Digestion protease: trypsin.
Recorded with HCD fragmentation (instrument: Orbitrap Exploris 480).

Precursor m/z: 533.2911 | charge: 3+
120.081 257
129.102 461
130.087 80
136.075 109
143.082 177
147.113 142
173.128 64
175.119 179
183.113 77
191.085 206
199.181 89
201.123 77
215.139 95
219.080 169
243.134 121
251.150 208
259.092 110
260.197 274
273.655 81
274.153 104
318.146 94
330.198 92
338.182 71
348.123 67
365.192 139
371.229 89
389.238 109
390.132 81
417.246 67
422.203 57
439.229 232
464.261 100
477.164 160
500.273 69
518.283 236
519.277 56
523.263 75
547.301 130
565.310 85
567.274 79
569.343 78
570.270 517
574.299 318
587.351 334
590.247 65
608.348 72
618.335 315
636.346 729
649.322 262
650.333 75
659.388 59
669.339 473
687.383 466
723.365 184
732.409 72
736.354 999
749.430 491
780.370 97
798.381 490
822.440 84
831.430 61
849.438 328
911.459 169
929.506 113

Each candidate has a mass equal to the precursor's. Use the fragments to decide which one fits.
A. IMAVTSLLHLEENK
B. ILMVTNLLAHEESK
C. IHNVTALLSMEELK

C. Series b and y, matched ions: 1 for A, 2 for B and 13 for C.

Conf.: high
Peak labels:
129.102 → y1-H2O
130.087 → y1-NH3
147.113 → y1
173.128 → int VT-CO
183.113 → int VT-H2O
201.123 → int VT
215.139 → int EL-CO
243.134 → int EL
251.150 → b2
259.092 → int EE
260.197 → y2
274.153 → b5-H2O++
348.123 → int SME
365.192 → b3
371.229 → y3-H2O
389.238 → y3
390.132 → int MEE
464.261 → b4
477.164 → int SMEE
500.273 → y4-H2O
518.283 → y4
547.301 → b5-H2O
565.310 → b5
608.348 → a6
618.335 → b6-H2O
636.346 → b6
649.322 → y5
732.409 → b7-NH3
736.354 → y6
749.430 → b7
831.430 → y7-H2O
849.438 → y7
Apparently also in the isolation window: SMVENLTVGVSEGFK, charge 3, m/z 532.94; its peaks: b2 219.080, b3 318.146, y5 567.274, y7 723.365, y8 822.440